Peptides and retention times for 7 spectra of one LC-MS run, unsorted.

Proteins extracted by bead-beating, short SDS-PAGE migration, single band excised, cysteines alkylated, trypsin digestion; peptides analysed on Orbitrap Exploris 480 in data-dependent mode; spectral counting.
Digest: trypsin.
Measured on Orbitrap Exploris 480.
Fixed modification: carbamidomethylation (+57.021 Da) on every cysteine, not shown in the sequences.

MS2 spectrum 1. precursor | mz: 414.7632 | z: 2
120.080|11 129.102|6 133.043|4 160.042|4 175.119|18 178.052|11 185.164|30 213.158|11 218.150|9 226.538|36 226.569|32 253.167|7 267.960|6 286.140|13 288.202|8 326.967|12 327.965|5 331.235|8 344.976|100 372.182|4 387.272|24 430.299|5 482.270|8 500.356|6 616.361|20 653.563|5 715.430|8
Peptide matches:
1. IVADVLAK (confidence 99%)
Peak assignments:
120.080|11(unknown) 129.102|6(y1-H2O) 133.043|4(unknown) 160.042|4(unknown) 175.119|18(unknown) 178.052|11(unknown) 185.164|30(a2) 213.158|11(b2) 218.150|9(y2) 226.538|36(unknown) 226.569|32(unknown) 253.167|7(unknown) 267.960|6(unknown) 286.140|13(internal VAD) 288.202|8(unknown) 326.967|12(unknown) 327.965|5(unknown) 331.235|8(y3) 344.976|100(unknown) 372.182|4(unknown) 387.272|24(unknown) 430.299|5(y4) 482.270|8(unknown) 500.356|6(unknown) 616.361|20(y6) 653.563|5(unknown) 715.430|8(y7)
RT: 39.3 min

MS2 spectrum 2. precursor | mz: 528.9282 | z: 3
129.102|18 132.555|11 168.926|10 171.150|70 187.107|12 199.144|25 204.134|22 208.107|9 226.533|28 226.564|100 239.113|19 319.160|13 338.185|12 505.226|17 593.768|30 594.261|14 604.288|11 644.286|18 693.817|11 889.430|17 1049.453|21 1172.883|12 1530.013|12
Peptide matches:
1. VVVTHCGIDVGEDGK (confidence 99%)
Peak assignments:
129.102|18(y1-H2O) 132.555|11(unknown) 168.926|10(unknown) 171.150|70(a2) 187.107|12(y2-NH3) 199.144|25(b2) 204.134|22(y2) 208.107|9(unknown) 226.533|28(unknown) 226.564|100(unknown) 239.113|19(internal TH) 319.160|13(y3) 338.185|12(internal VTH) 505.226|17(y5) 593.768|30(y11++) 594.261|14(unknown) 604.288|11(y6) 644.286|18(y12++) 693.817|11(y13++) 889.430|17(y9) 1049.453|21(y10) 1172.883|12(unknown) 1530.013|12(unknown)
RT: 32.8 min

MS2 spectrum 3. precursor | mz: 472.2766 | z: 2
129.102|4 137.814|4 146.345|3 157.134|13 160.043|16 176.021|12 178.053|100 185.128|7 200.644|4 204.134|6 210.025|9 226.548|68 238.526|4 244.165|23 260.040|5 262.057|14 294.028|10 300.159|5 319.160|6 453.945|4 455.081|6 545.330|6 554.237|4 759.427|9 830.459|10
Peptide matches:
1. IADVLIDGK (confidence 99%)
Peak assignments:
129.102|4(y1-H2O) 137.814|4(unknown) 146.345|3(unknown) 157.134|13(a2) 160.043|16(unknown) 176.021|12(unknown) 178.053|100(unknown) 185.128|7(b2) 200.644|4(unknown) 204.134|6(y2) 210.025|9(unknown) 226.548|68(unknown) 238.526|4(unknown) 244.165|23(unknown) 260.040|5(unknown) 262.057|14(unknown) 294.028|10(unknown) 300.159|5(b3) 319.160|6(y3) 453.945|4(unknown) 455.081|6(unknown) 545.330|6(y5) 554.237|4(unknown) 759.427|9(y7) 830.459|10(y8)
RT: 48.0 min

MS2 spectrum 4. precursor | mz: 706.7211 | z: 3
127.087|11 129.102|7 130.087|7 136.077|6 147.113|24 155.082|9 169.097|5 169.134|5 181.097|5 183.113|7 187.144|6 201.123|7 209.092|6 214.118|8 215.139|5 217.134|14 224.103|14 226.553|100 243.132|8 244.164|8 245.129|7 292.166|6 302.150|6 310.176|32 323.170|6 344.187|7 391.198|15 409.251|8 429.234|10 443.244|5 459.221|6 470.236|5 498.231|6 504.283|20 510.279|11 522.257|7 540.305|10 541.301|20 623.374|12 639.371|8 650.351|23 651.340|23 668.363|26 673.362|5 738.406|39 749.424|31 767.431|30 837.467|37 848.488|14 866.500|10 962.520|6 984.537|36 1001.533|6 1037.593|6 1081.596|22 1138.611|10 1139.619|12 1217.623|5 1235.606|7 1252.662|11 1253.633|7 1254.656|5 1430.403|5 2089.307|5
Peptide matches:
1. QPVTLEVVNGPFVDTIVYK (confidence 99%)
Peak assignments:
127.087|11(internal GP-CO) 129.102|7(y1-H2O) 130.087|7(y1-NH3) 136.077|6(imm. Y) 147.113|24(y1) 155.082|9(internal GP) 169.097|5(unknown) 169.134|5(unknown) 181.097|5(unknown) 183.113|7(internal VT-H2O) 187.144|6(internal TL-CO) 201.123|7(internal VT) 209.092|6(b2-NH3) 214.118|8(internal VN) 215.139|5(internal TL) 217.134|14(internal PF-CO) 224.103|14(unknown) 226.553|100(unknown) 243.132|8(unknown) 244.164|8(unknown) 245.129|7(internal PF) 292.166|6(y2-H2O) 302.150|6(internal GPF) 310.176|32(y2) 323.170|6(unknown) 344.187|7(unknown) 391.198|15(unknown) 409.251|8(y3) 429.234|10(internal VDTI) 443.244|5(unknown) 459.221|6(internal PFVD) 470.236|5(unknown) 498.231|6(unknown) 504.283|20(unknown) 510.279|11(unknown) 522.257|7(unknown) 540.305|10(internal PVTLE) 541.301|20(y9++) 623.374|12(y5) 639.371|8(internal PVTLEV) 650.351|23(b6-H2O) 651.340|23(b6-NH3) 668.363|26(b6) 673.362|5(internal PFVDTI) 738.406|39(y6) 749.424|31(b7-H2O) 767.431|30(b7) 837.467|37(y7) 848.488|14(b8-H2O) 866.500|10(b8) 962.520|6(b9-H2O) 984.537|36(y8) 1001.533|6(unknown) 1037.593|6(unknown) 1081.596|22(y9) 1138.611|10(y10) 1139.619|12(y10 isotope) 1217.623|5(unknown) 1235.606|7(unknown) 1252.662|11(y11) 1253.633|7(unknown) 1254.656|5(unknown) 1430.403|5(unknown) 2089.307|5(unknown)
RT: 93.5 min

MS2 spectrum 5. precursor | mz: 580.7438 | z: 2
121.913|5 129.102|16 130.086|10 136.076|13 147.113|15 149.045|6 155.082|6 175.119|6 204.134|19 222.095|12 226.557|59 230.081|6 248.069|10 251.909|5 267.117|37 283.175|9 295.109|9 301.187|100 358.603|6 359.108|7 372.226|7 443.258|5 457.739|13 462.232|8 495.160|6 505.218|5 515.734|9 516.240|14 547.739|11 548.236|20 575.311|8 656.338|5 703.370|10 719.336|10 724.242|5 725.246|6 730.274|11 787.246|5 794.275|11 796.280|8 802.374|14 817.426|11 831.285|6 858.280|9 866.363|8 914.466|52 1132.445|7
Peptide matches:
1. MYM[Oxidation]EM[Oxidation]AAPGK (confidence 99%)
Peak assignments:
121.913|5(unknown) 129.102|16(y1-H2O) 130.086|10(y1-NH3) 136.076|13(imm. Y) 147.113|15(y1) 149.045|6(unknown) 155.082|6(unknown) 175.119|6(unknown) 204.134|19(y2) 222.095|12(unknown) 226.557|59(unknown) 230.081|6(unknown) 248.069|10(unknown) 251.909|5(unknown) 267.117|37(a2) 283.175|9(y3-H2O) 295.109|9(b2) 301.187|100(y3) 358.603|6(unknown) 359.108|7(unknown) 372.226|7(y4) 443.258|5(y5) 457.739|13(unknown) 462.232|8(unknown) 495.160|6(internal M[Oxidation]EM[Oxidation]A) 505.218|5(unknown) 515.734|9(unknown) 516.240|14(unknown) 547.739|11(unknown) 548.236|20(unknown) 575.311|8(unknown) 656.338|5(unknown) 703.370|10(unknown) 719.336|10(y7) 724.242|5(unknown) 725.246|6(unknown) 730.274|11(unknown) 787.246|5(unknown) 794.275|11(unknown) 796.280|8(unknown) 802.374|14(y8-CH4SO) 817.426|11(unknown) 831.285|6(unknown) 858.280|9(unknown) 866.363|8(y8) 914.466|52(unknown) 1132.445|7(unknown)
RT: 18.2 min

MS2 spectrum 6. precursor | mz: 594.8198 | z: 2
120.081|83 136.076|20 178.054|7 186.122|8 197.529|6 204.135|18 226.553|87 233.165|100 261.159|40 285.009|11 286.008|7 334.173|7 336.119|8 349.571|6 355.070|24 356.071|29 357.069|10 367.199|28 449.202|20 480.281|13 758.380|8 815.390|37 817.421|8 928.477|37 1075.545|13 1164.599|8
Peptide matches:
1. LFLGYDLYGK (confidence 99%)
Peak assignments:
120.081|83(imm. F) 136.076|20(imm. Y) 178.054|7(unknown) 186.122|8(y2-H2O) 197.529|6(unknown) 204.135|18(y2) 226.553|87(unknown) 233.165|100(a2) 261.159|40(b2) 285.009|11(unknown) 286.008|7(unknown) 334.173|7(internal LGY) 336.119|8(internal GYD) 349.571|6(unknown) 355.070|24(unknown) 356.071|29(unknown) 357.069|10(unknown) 367.199|28(y3) 449.202|20(internal LGYD) 480.281|13(y4) 758.380|8(y6) 815.390|37(y7) 817.421|8(unknown) 928.477|37(y8) 1075.545|13(y9) 1164.599|8(unknown)
RT: 79.4 min

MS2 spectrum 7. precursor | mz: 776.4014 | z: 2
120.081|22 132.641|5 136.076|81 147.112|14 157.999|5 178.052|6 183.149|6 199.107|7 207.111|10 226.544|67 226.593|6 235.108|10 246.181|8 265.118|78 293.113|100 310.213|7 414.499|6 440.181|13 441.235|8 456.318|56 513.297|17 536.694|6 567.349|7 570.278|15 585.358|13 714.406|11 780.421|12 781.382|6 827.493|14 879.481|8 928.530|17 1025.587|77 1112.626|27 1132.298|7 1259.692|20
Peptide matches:
1. YEFSPTLEEPIVK (confidence 99%)
Peak assignments:
120.081|22(imm. F) 132.641|5(unknown) 136.076|81(imm. Y) 147.112|14(y1) 157.999|5(unknown) 178.052|6(unknown) 183.149|6(unknown) 199.107|7(internal PT) 207.111|10(internal FS-CO) 226.544|67(unknown) 226.593|6(unknown) 235.108|10(internal FS) 246.181|8(y2) 265.118|78(a2) 293.113|100(b2) 310.213|7(internal PIV) 414.499|6(unknown) 440.181|13(b3) 441.235|8(internal PTLE) 456.318|56(y4) 513.297|17(y9++) 536.694|6(unknown) 567.349|7(y5-H2O) 570.278|15(internal PTLEE) 585.358|13(y5) 714.406|11(y6) 780.421|12(unknown) 781.382|6(unknown) 827.493|14(y7) 879.481|8(unknown) 928.530|17(y8) 1025.587|77(y9) 1112.626|27(y10) 1132.298|7(unknown) 1259.692|20(y11)
RT: 72.5 min